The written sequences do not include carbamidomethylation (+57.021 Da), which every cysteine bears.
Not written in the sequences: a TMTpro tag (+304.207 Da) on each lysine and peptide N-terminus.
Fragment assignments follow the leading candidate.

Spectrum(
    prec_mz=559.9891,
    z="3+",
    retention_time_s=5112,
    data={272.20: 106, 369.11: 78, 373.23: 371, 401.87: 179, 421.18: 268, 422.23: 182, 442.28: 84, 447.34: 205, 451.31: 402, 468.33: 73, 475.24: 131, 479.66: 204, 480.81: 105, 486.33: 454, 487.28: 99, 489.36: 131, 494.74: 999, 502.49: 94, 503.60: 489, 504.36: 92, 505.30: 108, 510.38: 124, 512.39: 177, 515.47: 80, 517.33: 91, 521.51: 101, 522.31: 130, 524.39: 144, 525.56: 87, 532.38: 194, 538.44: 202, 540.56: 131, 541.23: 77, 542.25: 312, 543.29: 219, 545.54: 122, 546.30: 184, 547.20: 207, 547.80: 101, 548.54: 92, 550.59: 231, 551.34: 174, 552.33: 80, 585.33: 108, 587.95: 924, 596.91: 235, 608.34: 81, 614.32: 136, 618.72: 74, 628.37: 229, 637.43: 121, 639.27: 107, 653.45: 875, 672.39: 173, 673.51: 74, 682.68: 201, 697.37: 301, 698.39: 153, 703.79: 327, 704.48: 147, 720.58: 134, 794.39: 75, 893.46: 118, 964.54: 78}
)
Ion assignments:
mz,ion
272.20,y2 +PR
373.23,y3 +T
486.33,y4 +L
585.33,y5 +V
672.39,y6 +S
794.39,b4
893.46,b5 +V
503.60,b6 2+ +L
547.20,b7 2+ +S
596.91,b8 2+ +V
653.45,b9 2+ +L
703.79,b10 2+ +T
468.33,y4-H2O
494.74,b6-H2O 2+
587.95,b8-H2O 2+
487.28,y4 13C
673.51,y6 13C
Candidate: LTDCVLSVLTPR
How sure: 90%
Other possibilities: none found
Modifications: only the fixed ones | Molecular formula: C67[13C]7H129N17[15N]2O22S | Precursor mass error: -0.1 ppm | Intensity explained: 45% | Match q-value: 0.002 | Source protein: Ankyrin repeat domain-containing protein 33B (ANKRD33B, A6NCL7) | Position in protein: 283-294 | Organism: Homo sapiens | Order taken from the database: L1-C4, P11-R12

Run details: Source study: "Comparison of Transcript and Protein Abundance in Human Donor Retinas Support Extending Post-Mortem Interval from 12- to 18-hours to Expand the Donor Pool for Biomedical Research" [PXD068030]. The sample comes from Homo sapiens. Conditions of this sample: material: retina (macular punch inferior to fovea); mixed in multiplex: post-mortem interval 12 h and 18 h, 7 donors; fraction: high pH fraction 32% acetonitrile. Protein cleavage by trypsin. Instrument: Orbitrap Eclipse; fragmentation: CID. MS2 resolution: low (0.5 m/z tolerance).